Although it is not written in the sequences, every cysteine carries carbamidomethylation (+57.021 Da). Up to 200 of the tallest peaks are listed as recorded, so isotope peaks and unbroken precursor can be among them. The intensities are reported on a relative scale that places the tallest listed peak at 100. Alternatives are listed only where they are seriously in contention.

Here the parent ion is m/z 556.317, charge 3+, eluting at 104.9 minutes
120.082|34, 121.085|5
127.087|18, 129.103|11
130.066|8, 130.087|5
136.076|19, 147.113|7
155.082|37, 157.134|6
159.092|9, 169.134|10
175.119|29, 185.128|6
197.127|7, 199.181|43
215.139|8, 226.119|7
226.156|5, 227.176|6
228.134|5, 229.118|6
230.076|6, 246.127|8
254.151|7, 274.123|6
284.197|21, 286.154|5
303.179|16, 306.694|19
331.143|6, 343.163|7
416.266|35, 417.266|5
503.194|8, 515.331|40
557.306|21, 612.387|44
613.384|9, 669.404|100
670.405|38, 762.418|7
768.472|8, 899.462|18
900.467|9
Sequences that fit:
1) LLGLCLNDVGPVLQR (confidence 0.99)
PTMs: only the fixed ones
Formula: C73H127N21O21S
Monoisotopic mass: 1665.9236 Da
Matched intensity: 76%
Bond coverage: 9 of 14
Protein match: Hydrolase or acyltransferase (Pden_1652, A1B2K5)
Protein positions: 113-127
Precursor neutral mass: 1665.929 Da
Order taken from the database: L4-D8
Interpreted peaks:
127.09: internal GP-CO
155.08: internal GP
169.13: internal PV-CO
175.12: y1
197.13: internal PV
199.18: a2
227.18: b2
228.13: internal LN
230.08: internal ND
246.13: internal LC-CO
254.15: internal VGP
274.12: internal LC
284.20: b3
286.15: y2-NH3
303.18: y2
306.69: y5²⁺
331.14: internal GLC
343.16: internal LND
416.27: y3
417.27: y3+i
503.19: internal CLND
515.33: y4
612.39: y5
669.40: y6
670.41: y6+i
768.47: y7
899.46: b8
900.47: b8+i

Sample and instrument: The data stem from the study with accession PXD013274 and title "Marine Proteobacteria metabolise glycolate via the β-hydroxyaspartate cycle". Taxonomy: Paracoccus denitrificans PD1222. Recorded for this sample: strain: PD1222; material: cells; time: mid-exponential phase; extract: SDS lysate, tryptic peptides (SP3). Protein digestion was performed with trypsin. The peptides were measured on Q Exactive.